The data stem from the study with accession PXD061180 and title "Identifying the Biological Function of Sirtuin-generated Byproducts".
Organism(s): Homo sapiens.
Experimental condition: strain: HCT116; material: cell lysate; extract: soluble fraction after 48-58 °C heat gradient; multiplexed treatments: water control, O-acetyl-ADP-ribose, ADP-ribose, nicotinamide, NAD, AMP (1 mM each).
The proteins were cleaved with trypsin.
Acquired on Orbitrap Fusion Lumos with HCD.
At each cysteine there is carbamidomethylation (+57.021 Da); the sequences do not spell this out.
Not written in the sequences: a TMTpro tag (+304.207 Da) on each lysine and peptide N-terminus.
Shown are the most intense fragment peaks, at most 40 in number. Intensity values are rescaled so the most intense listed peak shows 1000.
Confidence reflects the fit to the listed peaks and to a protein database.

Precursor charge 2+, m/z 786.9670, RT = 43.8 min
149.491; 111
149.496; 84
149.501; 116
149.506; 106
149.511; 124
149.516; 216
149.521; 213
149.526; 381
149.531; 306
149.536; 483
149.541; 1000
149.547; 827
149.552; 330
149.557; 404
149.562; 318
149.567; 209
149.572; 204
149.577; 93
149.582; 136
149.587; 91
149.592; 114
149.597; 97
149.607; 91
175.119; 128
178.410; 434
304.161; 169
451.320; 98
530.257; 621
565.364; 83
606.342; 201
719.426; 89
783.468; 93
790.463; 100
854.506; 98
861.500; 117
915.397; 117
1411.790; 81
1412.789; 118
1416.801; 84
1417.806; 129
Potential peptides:
1. SVDIAAFNK | 0.90
Chemical formula: C59[13C]14H119N13[15N]4O20; Precursor error: +1.7 ppm; Matched intensity: 10%; Backbone bonds with an ion: 6 of 8; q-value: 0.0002; Neutral mass: 1571.919 Da; Residues whose order the peaks leave open: S1-D3
Peak annotations: y1 = 451.320; y2 = 565.364; b3 = 606.342; b4 = 719.426; y4 = 783.468; b5 = 790.463; y5 = 854.506; b6 = 861.500